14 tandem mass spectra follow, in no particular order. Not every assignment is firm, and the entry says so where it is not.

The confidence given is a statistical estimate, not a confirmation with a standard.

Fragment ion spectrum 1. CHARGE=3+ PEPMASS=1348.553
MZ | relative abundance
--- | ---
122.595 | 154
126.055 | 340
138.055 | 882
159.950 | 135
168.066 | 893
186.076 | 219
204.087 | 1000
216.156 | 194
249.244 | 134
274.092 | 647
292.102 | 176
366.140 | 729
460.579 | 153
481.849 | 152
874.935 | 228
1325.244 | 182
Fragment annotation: -
Best candidate: no reliable match

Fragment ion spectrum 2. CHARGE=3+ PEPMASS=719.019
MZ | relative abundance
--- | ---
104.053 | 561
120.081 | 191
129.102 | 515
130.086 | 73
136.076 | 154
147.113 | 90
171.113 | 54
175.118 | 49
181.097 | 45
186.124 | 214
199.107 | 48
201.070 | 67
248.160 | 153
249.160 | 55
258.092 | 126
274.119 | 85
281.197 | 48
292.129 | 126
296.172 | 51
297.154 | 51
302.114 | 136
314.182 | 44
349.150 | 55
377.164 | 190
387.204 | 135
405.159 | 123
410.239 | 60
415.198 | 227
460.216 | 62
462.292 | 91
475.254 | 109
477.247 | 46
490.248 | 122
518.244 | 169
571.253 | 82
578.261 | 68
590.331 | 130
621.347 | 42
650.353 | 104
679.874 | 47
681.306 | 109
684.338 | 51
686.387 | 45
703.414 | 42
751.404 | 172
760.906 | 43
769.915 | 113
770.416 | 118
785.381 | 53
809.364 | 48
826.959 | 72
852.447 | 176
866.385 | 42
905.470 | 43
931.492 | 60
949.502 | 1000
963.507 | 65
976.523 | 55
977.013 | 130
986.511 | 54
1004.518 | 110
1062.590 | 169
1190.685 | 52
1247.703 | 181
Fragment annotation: -
Best candidate: not identified

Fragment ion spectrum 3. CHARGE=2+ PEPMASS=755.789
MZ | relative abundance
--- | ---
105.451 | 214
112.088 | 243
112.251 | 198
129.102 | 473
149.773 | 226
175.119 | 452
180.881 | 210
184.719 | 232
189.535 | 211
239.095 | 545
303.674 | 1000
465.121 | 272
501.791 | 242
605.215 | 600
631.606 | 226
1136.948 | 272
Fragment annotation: -
Best candidate: none found

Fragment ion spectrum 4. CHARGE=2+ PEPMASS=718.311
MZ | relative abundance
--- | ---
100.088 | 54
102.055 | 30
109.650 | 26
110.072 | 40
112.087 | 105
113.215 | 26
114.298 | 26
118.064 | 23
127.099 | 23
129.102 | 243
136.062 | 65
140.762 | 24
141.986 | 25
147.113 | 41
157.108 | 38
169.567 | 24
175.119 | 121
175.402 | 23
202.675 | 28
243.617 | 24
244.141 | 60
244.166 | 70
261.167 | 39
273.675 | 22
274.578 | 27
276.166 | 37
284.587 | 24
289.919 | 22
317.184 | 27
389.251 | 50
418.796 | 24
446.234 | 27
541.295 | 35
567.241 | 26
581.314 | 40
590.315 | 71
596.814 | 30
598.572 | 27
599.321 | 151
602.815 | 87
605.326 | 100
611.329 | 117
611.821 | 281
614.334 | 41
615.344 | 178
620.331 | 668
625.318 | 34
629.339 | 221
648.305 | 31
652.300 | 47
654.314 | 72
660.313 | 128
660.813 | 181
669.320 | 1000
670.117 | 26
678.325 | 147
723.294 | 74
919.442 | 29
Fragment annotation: -
Best candidate: unknown

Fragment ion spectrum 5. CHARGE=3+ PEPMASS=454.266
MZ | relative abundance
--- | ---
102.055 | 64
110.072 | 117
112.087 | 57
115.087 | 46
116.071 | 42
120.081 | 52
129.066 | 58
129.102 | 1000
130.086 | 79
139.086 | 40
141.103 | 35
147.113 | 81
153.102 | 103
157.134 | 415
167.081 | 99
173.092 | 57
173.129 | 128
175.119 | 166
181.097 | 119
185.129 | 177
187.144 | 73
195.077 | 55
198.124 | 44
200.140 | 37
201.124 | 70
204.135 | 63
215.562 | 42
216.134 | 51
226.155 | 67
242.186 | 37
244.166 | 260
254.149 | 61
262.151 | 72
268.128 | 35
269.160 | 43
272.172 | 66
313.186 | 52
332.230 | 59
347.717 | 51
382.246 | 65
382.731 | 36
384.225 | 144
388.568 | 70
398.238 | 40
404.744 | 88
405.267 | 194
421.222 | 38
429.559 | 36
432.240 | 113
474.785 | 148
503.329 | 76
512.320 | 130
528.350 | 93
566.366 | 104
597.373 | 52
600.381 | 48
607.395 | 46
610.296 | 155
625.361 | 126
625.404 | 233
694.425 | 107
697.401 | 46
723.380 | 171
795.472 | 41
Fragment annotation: -
Best candidate: unknown

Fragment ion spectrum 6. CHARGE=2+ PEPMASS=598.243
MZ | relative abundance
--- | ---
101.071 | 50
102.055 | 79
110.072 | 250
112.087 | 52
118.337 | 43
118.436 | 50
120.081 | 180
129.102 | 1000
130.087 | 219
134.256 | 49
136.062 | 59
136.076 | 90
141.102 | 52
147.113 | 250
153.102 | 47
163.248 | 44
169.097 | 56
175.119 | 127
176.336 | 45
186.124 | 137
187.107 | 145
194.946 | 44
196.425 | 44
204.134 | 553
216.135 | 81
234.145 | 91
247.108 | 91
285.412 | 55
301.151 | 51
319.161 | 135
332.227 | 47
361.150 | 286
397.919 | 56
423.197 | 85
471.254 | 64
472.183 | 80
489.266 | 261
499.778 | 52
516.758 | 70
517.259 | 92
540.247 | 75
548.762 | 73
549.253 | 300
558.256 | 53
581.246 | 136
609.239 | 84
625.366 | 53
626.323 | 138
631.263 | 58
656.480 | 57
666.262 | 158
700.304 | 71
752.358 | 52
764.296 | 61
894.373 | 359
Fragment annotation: -
Best candidate: none found

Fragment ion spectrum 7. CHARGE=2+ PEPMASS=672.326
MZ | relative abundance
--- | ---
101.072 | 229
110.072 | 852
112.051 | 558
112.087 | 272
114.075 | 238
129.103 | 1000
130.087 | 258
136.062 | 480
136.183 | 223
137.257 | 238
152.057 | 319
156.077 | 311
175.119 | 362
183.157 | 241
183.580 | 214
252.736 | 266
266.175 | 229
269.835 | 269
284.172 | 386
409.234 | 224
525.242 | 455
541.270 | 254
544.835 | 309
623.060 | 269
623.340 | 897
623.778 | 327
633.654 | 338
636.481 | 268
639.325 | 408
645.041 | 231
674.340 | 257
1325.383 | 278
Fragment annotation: -
Best candidate: unknown

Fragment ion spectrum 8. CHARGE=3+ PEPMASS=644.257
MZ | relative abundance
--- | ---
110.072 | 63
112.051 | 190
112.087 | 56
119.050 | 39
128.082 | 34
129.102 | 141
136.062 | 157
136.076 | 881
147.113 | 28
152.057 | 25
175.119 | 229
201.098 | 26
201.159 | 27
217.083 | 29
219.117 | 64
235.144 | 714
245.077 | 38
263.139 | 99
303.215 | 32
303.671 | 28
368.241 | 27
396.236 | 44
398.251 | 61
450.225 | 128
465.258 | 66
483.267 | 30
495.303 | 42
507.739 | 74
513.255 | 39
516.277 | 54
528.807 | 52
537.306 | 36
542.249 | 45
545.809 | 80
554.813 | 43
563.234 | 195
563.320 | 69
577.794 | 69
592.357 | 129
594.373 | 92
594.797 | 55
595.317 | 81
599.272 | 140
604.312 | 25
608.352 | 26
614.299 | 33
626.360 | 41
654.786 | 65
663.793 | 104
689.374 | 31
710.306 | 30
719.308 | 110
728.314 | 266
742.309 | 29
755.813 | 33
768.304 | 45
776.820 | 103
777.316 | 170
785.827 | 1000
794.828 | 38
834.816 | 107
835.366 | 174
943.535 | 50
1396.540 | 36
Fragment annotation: -
Best candidate: none found

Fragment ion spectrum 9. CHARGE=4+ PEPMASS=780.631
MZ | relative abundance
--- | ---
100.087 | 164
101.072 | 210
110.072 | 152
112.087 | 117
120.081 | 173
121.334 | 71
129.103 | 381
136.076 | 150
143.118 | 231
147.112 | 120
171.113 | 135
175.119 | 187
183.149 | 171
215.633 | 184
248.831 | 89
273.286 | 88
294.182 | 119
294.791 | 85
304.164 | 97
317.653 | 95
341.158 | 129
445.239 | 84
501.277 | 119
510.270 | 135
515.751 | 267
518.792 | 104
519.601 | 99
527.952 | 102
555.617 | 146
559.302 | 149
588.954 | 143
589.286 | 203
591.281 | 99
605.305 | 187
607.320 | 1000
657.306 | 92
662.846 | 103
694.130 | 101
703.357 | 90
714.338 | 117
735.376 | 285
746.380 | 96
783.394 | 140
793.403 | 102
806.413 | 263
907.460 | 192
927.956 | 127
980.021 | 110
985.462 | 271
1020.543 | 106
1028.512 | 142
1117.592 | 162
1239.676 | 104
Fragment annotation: -
Best candidate: unknown

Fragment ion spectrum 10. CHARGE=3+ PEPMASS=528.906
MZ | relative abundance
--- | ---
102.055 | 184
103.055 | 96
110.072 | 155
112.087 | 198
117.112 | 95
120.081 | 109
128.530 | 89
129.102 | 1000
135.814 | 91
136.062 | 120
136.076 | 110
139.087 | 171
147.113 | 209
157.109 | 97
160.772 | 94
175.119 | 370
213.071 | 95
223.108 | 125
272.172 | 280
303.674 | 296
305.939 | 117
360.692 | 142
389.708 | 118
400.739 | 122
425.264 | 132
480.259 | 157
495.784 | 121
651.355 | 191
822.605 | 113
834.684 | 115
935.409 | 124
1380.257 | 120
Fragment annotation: -
Best candidate: no peptide assigned

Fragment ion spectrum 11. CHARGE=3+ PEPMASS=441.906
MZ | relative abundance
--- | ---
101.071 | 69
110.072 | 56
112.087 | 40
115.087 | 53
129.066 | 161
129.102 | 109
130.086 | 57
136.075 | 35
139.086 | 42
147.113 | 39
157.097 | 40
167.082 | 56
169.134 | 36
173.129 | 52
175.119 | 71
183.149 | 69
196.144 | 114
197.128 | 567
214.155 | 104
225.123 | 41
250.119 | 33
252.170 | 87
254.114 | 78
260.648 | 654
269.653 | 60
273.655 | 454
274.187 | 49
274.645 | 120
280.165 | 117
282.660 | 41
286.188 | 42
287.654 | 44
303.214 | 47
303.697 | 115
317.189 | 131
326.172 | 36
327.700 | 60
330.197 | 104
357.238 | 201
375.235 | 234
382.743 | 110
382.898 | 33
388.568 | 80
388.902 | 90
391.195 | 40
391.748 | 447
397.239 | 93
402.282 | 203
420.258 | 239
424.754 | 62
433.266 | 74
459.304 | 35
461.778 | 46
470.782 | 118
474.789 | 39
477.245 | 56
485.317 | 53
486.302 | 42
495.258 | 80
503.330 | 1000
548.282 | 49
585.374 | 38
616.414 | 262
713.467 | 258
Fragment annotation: a1 = 101.071, R-NH3 immonium = 112.087, y1-H2O = 129.102, y1-NH3 = 130.086, y1 = 147.113, a2 = 214.155, b2-NH3 = 225.123, y4(2+) = 252.170, y2-NH3 = 286.188, y2 = 303.214, b3-NH3 = 326.172, y6(2+) = 357.238, y7-H3PO4(2+) = 391.748, y3 = 402.282, y4-H2O = 485.317, y4-NH3 = 486.302, y4 = 503.330, y5 = 616.414, y6 = 713.467
Best candidate: QITTS[Phospho]PITVRK [high, 95%]

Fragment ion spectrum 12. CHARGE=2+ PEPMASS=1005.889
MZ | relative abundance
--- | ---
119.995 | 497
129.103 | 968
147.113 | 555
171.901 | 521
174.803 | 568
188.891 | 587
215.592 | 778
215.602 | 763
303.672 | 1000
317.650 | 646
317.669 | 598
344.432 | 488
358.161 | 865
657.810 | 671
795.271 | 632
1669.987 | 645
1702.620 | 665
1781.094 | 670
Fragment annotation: -
Best candidate: unknown

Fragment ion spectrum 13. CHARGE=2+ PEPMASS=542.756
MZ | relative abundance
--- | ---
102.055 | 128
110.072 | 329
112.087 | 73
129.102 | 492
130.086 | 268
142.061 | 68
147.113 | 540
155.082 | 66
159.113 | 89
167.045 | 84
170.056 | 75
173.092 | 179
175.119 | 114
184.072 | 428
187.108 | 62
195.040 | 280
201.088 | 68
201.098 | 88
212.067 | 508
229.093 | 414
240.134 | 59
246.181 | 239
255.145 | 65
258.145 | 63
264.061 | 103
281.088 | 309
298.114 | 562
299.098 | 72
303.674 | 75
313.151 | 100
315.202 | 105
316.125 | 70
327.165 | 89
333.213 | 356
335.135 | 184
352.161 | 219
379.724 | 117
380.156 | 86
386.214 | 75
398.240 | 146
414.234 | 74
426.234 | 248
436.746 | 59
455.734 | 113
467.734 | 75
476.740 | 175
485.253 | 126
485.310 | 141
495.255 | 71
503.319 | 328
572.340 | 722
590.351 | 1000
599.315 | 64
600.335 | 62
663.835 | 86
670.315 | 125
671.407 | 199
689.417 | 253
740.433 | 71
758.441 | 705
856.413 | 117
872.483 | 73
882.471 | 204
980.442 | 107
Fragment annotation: y1-H2O = 129.102, y1-NH3 = 130.086, y1 = 147.113, internal SV-CO = 159.113, internal SV = 187.108, a2 = 201.098, b2-NH3 = 212.067, b2 = 229.093, internal GLS-H2O = 240.134, y2 = 246.181, internal GLS = 258.145, b3-H2O = 298.114, b3-NH3 = 299.098, y3-H2O = 315.202, b3 = 316.125, y3 = 333.213, y8-H3PO4(2+) = 379.724, y9-H3PO4(2+) = 436.746, y5-H2O = 485.310, y5 = 503.319, y6-H3PO4 = 572.340, y6 = 670.315, y7-H3PO4 = 671.407, y8-H3PO4 = 758.441, y8 = 856.413, y9-H3PO4 = 872.483
Best candidate: NNSVS[Phospho]GLSVK [high, 90%]; alternatively NNS[Phospho]VSGLSVK [very low, 5%]
The site of the modification is ambiguous.

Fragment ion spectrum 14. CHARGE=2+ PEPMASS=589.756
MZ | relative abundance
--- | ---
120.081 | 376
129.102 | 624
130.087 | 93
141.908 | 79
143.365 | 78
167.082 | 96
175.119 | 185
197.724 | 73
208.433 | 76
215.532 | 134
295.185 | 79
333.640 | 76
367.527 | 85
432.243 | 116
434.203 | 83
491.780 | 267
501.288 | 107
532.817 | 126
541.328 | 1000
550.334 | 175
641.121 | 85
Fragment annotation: -
Best candidate: not identified

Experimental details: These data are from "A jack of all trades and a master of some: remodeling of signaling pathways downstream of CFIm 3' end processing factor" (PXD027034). The analysed material came from Homo sapiens. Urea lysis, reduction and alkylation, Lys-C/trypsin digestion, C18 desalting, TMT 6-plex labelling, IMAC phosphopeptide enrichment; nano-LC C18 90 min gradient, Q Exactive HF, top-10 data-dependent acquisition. Spectrometer: Q Exactive HF.